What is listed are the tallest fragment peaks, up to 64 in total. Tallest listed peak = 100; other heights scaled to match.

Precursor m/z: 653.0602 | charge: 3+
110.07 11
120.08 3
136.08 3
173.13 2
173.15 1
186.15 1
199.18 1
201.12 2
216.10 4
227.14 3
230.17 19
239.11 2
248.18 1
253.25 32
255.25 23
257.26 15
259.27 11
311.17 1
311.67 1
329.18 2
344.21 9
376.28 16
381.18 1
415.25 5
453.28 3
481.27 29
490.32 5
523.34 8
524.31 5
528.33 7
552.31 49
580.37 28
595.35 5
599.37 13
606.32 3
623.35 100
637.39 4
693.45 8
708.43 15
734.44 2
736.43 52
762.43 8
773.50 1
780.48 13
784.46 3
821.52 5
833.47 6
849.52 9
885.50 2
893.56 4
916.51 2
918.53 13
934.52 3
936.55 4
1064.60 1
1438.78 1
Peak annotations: 376.28: y1, 523.34: y2, 580.37: y3, 693.45: y4, 780.48: y5, 893.56: y6, 344.21: b1, 481.27: b2, 552.31: b3, 623.35: b4, 736.43: b5, 849.52: b6, 936.55: b7, 1064.60: b8, 606.32: b4-NH3, 918.53: b7-H2O, 453.28: a2, 524.31: a3, 595.35: a4, 708.43: a5, 821.52: a6, 173.13: int(IS-CO), 201.12: int(IS), 216.10: int(SQ), 311.17: int(ISQ-H2O), 329.18: int(ISQ), 110.07: imm(H), 120.08: imm(F), 230.17: whole tag
Top hit: [TMT6plex]-NHAALISQLSLGFK[TMT6plex]
P(correct): 99%
Other candidates: n/a
Modifications: a TMT 6/10/11-plex tag on the N-terminus and a TMT 6/10/11-plex tag on K14; Chemical formula: C84[13C]8H151N21[15N]2O23; Calculated mass: 1956.1562 Da; Error: +1.3 ppm; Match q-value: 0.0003; Neutral mass: 1956.159 Da; Order not fixed by the main ion series: none
Likely interfering peptide: [TMT6plex]-NALAYATHTFFNK[TMT6plex] [z=3] - 415.25: b2, 490.32: y2, 528.33: b3, 599.37: b4, 637.39: y3, 762.43: b5, 784.46: y4, 833.47: b6, 885.50: y5, 934.52: b7

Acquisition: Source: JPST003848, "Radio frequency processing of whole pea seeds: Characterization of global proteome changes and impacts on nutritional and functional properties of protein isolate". This one is from Lathyrus oleraceus subsp. oleraceus. The sample: material: seed protein isolate. Proteins were proteolysed with trypsin. Instrument for these spectra: Q Exactive.